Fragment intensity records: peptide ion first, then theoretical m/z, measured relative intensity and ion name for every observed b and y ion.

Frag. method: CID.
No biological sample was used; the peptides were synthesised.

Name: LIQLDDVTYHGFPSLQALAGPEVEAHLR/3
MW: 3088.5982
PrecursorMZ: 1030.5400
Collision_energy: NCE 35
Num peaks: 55
355.2340 3 b3
425.2619 2 y3
468.3181 1 b4
475.7563 7 y8++
496.2990 5 y4
504.2671 7 y9++
539.7856 5 y10++
583.3450 2 b5
596.3276 3 y11++
625.3416 8 y5
631.8462 2 y12++
695.8755 3 y13++
698.3719 2 b6
701.8537 2 b12++
724.4100 6 y6
750.3801 1 b13++
752.4175 1 y14++
793.8961 1 b14++
795.9335 1 y15++
797.4404 3 b7
844.4600 30 y16++
850.4381 3 b15++
853.4526 3 y7
898.4880 2 b8
914.4674 7 b16++
917.9941 3 y17++
946.5049 11 y18++
949.9860 28 b17++
950.5054 68 y8
1006.5280 8 b18++
1007.5269 100 y9
1015.0343 14 y19++
1042.0466 2 b19++
1061.5514 4 b9
1070.5573 8 b20++
1078.5640 48 y10
1096.5660 7 y20++
1147.0898 17 y21++
1183.6050 1 b22++
1191.6481 15 y11
1196.6240 7 y22++
1198.6102 5 b10
1255.6317 8 b11
1262.6852 10 y12
1311.6510 14 y24++
1390.7438 4 y13
1401.7085 2 b26++
1402.7002 35 b12
1432.2223 4 y26++
1458.2505 3 b27++
1586.7849 2 b14
1687.9126 2 y16
1699.8690 2 b15
1827.9276 2 b16
1898.9647 2 b17

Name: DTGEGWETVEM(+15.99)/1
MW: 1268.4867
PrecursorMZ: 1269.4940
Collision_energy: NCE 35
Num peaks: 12
495.2119 6 y4
624.2545 9 y5
646.2467 4 b6
775.2893 15 b7
810.3339 7 y6
867.3553 11 y7
876.3370 22 b8
975.4054 100 b9
996.3979 4 y8
1053.4193 20 y9
1104.4480 51 b10
1154.4670 4 y10

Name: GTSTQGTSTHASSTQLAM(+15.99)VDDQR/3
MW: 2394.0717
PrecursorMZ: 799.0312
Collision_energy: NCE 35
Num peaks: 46
303.1775 28 y2
390.1713 3 y6++
418.2045 14 y3
425.6898 3 y7++
475.2147 4 b5
482.2318 4 y8++
515.2334 4 b11++
533.2314 54 y4
546.2611 4 y9++
558.7495 3 b12++
596.7850 8 y10++
632.2998 40 y5
633.2839 11 b7
640.3010 3 y11++
652.7893 5 b14++
683.8170 2 y12++
716.8186 20 b15++
719.3356 6 y13++
720.3159 4 b8
773.3606 47 b16++
779.3352 65 y6
787.8650 20 y14++
808.8792 4 b17++
838.3889 9 y15++
850.3723 100 y7
881.9048 25 y16++
931.9311 43 b19++
958.4225 7 b10
960.9395 57 y18++
963.4564 40 y8
989.4446 29 b20++
1024.9688 18 y19++
1029.4596 9 b11
1046.9580 33 b21++
1075.4926 10 y20++
1091.5150 8 y9
1110.9873 9 b22++
1116.4916 10 b12
1119.0085 5 y21++
1192.5626 3 y10
1203.5237 4 b13
1279.5947 2 y11
1304.5713 4 b14
1432.6299 4 b15
1545.7140 2 b16
1616.7511 1 b17

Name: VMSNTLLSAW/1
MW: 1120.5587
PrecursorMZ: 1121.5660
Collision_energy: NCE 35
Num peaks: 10
476.2504 4 y4
533.2388 1 b5
589.3344 5 y5
646.3229 11 b6
690.3821 2 y6
759.4069 26 b7
804.4250 6 y7
846.4390 13 b8
891.4570 6 y8
917.4761 100 b9

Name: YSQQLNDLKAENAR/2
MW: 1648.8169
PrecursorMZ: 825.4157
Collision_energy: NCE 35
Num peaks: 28
246.1561 2 y2
360.1990 22 y3
379.1612 5 b3
489.2416 30 y4
507.2198 16 b4
515.7675 2 y9++
560.2787 83 y5
572.3094 5 y10++
581.2986 3 b10++
620.3038 17 b5
636.3387 12 y11++
645.8199 1 b11++
688.3737 55 y6
700.3680 17 y12++
734.3468 8 b6
743.8840 30 y13++
801.4577 84 y7
849.3737 19 b7
916.4847 37 y8
962.4578 12 b8
1030.5276 100 y9
1090.5527 7 b9
1143.6117 62 y10
1161.5898 7 b10
1271.6703 19 y11
1290.6324 14 b11
1404.6754 4 b12
1475.7125 3 b13

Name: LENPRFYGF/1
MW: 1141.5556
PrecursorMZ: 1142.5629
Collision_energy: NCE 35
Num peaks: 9
357.1768 1 b3
533.2394 1 y4
610.3307 19 b5
689.3406 7 y5
757.3992 6 b6
786.3933 53 y6
900.4363 100 y7
920.4625 4 b7
977.4839 10 b8

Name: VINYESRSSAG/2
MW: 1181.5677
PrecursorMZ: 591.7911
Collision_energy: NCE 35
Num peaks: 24
213.1598 18 b2
234.1084 3 y3
239.1244 2 y5++
321.1405 8 y4
327.2027 22 b3
428.6934 2 y8++
431.7245 5 b7++
475.2405 7 b8++
477.2416 25 y5
485.7149 28 y9++
490.2660 21 b4
518.7565 29 b9++
542.2569 11 y10++
554.2751 98 b10++
564.2736 49 y6
619.3086 15 b5
693.3162 49 y7
706.3406 6 b6
856.3795 41 y8
862.4418 30 b7
949.4738 10 b8
970.4225 100 y9
1036.5059 28 b9
1083.5065 2 y10

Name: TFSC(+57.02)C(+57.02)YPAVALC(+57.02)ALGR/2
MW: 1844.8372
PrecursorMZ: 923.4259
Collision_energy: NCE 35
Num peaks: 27
345.2245 2 y3
416.2616 5 y4
496.1860 1 b4
576.2922 15 y5
656.2167 2 b5
675.8365 1 y12++
689.3763 17 y6
755.8518 7 y13++
760.4134 49 y7
799.3678 20 y14++
819.2800 10 b6
859.4818 13 y8
872.9020 2 y15++
930.5189 5 y9
987.3699 3 b8
1027.5717 100 y10
1086.4384 19 b9
1157.4755 7 b10
1190.6350 24 y11
1270.5594 7 b11
1350.6656 12 y12
1430.5901 3 b12
1501.6272 2 b13
1510.6963 2 y13
1597.7284 4 y14
1614.7113 6 b14
1671.7328 1 b15